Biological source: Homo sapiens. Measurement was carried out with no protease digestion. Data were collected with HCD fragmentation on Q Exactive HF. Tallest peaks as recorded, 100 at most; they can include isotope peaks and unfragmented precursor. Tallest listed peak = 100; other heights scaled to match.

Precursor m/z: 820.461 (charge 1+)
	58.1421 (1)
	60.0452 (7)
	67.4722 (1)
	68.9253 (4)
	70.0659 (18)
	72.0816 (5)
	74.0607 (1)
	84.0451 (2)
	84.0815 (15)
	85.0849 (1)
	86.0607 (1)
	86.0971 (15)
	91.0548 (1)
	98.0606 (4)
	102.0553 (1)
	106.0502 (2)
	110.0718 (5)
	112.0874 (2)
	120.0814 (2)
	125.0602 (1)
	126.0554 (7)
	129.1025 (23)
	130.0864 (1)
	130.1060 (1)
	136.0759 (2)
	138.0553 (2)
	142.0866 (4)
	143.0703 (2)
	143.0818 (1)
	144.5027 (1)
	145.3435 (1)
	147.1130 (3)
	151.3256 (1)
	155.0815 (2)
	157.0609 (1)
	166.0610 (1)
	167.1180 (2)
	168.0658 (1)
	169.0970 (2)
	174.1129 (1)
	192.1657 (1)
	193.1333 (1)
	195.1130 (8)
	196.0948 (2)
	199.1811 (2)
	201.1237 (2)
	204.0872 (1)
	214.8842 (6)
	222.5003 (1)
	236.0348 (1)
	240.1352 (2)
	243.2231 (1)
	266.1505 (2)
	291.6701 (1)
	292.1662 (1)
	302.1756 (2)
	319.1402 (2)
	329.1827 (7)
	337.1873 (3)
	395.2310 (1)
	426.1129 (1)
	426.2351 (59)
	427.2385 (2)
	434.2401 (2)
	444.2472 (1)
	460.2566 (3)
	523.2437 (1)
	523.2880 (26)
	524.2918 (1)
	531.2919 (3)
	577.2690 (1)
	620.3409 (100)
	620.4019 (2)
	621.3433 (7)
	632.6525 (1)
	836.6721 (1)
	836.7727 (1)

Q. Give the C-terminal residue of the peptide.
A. It is alanine (A).

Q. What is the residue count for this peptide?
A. Number of residues: 9.

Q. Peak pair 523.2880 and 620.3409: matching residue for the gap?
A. Observed 97.0529, residue mass 97.0528, matched to proline (P).

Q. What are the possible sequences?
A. TVPPPPAAA (confidence 95%)

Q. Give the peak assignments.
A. 70.0659 is imm P; 72.0816 is imm V; 74.0607 is a1; 143.0818 is y2-H2O; 167.1180 is int. PP-CO; 169.0970 is int. PA; 195.1130 is int. PP; 201.1237 is b2; 240.1352 is int. PAA; 266.1505 is int. PPA; 292.1662 is int. PPP; 329.1827 is y4; 337.1873 is int. PPAA; 395.2310 is b4; 426.2351 is y5; 427.2385 is y5 13C; 434.2401 is int. PPPAA; 460.2566 is int. PPPPA; 523.2880 is y6; 524.2918 is y6 13C; 531.2919 is int. PPPPAA; 620.3409 is y7; 621.3433 is y7 13C

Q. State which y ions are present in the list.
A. y4, y5, y6 and y7.